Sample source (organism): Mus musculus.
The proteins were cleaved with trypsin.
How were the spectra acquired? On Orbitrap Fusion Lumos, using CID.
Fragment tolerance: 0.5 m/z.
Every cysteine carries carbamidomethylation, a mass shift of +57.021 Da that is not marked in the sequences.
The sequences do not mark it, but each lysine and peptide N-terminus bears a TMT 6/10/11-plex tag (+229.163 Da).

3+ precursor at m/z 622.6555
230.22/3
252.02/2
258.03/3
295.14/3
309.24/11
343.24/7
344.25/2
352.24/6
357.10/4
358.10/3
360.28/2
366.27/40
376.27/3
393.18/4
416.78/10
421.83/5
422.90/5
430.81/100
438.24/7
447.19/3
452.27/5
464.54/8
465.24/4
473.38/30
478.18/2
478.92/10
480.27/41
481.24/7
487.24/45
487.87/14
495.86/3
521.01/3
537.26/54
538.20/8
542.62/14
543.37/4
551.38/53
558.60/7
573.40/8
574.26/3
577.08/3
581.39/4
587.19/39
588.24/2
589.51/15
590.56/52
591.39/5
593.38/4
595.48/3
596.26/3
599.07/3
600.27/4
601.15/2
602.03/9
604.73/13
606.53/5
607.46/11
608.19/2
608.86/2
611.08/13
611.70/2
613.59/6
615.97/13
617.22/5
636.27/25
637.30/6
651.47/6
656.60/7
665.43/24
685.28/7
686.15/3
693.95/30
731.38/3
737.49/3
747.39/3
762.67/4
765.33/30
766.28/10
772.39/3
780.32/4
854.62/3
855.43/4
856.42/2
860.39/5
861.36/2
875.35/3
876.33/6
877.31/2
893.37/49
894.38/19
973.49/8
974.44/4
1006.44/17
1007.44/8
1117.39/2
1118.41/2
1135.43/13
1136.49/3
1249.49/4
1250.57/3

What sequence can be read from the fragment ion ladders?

Neutral mass 1864.945 Da (precursor m/z 622.6555, 3+).

Here is the y series, read from the C-terminus and starting from water plus a proton (19.018):
y? 393.18: +374.16 = residues not identified by this step
y? 537.26: +144.08 = perhaps G + S (order unknown)
y? 636.27: +99.01 = V
y? 765.33: +129.06 = E
y? 893.37: +128.04 = Q
y? 1006.44: +113.07 = L/I
y? 1135.43: +128.99 = E
y? 1249.49: +114.06 = N
MH+ exceeds the last y ion by 616.46, corresponding to residues not identified by this step

b ions: N-terminus first, starting mass one proton (1.007):
b1 343.24: +342.23 = L/I with the terminal +229.16
b? 731.38: +388.14 = residues not identified by this step
b? 860.39: +129.01 = E
b? 973.49: +113.10 = L/I

Given the precursor mass, the b ion at 343.24 and the y ion at 1249.49 break bonds that are 274.23 apart: perhaps C(+57.02) + N, or H + H (order unknown)

Combined: L{274.23}NELQEV{144.08}{374.16}. These steps give only the mass of each gap. Any L could be I.

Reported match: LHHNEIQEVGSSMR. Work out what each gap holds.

HH accounts for the 274.23 gap (calc. 274.118).
GS accounts for the 144.08 gap (calc. 144.053).
SMR accounts for the 374.16 gap (calc. 374.174).
Its calculated mass is 1864.942 Da, and the precursor gives 1864.945.

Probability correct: 99%
Labelled peaks: 393.18 y3, 537.26 y5, 636.27 y6, 765.33 y7, 893.37 y8, 447.19 y8²⁺, 1006.44 y9, 1135.43 y10, 1249.49 y11, 343.24 b1, 309.24 b3²⁺, 731.38 b4, 366.27 b4²⁺, 860.39 b5, 430.81 b5²⁺, 973.49 b6, 487.24 b6²⁺, 551.38 b7²⁺, 615.97 b8²⁺, 665.43 b9²⁺, 737.49 b11²⁺, 452.27 a2, 480.27 b2 or y4, 693.95 y12²⁺ or b10²⁺, 538.20 y5 isotope, 637.30 y6 isotope, 766.28 y7 isotope, 861.36 b5 isotope, 894.38 y8 isotope, 974.44 b6 isotope, 1007.44 y9 isotope, 1136.49 y10 isotope, 1250.57 y11 isotope